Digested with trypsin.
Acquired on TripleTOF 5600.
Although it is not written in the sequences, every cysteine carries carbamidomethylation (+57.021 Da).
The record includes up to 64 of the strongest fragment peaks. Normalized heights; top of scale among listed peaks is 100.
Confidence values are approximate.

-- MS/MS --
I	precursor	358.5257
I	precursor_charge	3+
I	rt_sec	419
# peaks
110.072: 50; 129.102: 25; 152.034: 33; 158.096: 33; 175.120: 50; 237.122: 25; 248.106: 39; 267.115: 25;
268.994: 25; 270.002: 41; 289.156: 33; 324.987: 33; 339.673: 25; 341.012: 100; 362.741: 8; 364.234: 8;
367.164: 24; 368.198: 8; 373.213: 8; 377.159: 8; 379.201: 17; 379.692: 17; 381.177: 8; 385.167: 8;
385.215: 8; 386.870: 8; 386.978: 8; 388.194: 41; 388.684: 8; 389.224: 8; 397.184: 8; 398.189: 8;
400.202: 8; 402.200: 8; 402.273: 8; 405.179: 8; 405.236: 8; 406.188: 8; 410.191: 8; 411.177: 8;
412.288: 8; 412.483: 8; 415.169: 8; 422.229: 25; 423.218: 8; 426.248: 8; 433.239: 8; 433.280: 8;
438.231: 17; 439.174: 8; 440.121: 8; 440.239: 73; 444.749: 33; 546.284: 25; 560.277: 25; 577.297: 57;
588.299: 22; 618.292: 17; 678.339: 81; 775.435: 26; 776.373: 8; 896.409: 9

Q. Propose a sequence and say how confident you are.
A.
  GQIPTHQHR, confident, 99%

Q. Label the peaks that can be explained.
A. {"y5": 678.339, "y3": 440.239, "y4": 577.297, "H immonium": 110.072, "y1": 175.120, "y6²⁺": 388.194, "y4²⁺": 289.156, "y7²⁺": 444.749, "y5²⁺": 339.673, "y3-H2O": 422.229, "y4-NH3": 560.277, "b4-NH3": 379.201, "y6-NH3²⁺": 379.692, "y3-NH3": 423.218}

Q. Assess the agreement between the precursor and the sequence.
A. The calculated m/z comes out at 358.5248, for an error of +2.5 ppm.

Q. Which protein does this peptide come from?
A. Ectonucleoside triphosphate diphosphohydrolase 3 (ENTPD3, G1SZ11), residues 122 to 130.

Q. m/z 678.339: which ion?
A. You are looking at y5 at m/z 678.339, which corresponds to the last 5 residues (THQHR), charge 1+.

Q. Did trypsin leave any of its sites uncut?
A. Zero.